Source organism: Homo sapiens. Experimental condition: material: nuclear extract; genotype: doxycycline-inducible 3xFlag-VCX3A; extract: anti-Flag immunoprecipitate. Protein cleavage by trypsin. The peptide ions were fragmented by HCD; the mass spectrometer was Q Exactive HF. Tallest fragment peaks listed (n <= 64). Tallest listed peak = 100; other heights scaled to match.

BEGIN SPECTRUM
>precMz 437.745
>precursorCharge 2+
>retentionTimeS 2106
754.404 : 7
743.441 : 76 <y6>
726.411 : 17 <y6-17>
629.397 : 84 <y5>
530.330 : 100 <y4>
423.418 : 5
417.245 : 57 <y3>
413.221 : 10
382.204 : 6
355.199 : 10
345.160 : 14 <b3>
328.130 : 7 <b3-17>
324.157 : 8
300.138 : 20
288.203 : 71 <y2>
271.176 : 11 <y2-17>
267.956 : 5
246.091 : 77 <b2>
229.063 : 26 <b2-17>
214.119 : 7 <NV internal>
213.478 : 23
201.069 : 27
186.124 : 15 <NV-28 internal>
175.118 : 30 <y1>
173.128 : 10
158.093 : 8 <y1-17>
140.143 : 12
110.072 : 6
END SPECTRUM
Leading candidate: MNVLELR (very high, 99%)
Modified residues: none
Elemental formula: C37H67N11O11S
Intensity explained: 80%
Cleavages seen: 6 of 6
From protein: Structural maintenance of chromosomes protein 3 (SMC3, Q9UQE7)
Species: Homo sapiens
Termini: one end was not made by the enzyme
Residues whose order the peaks leave open: none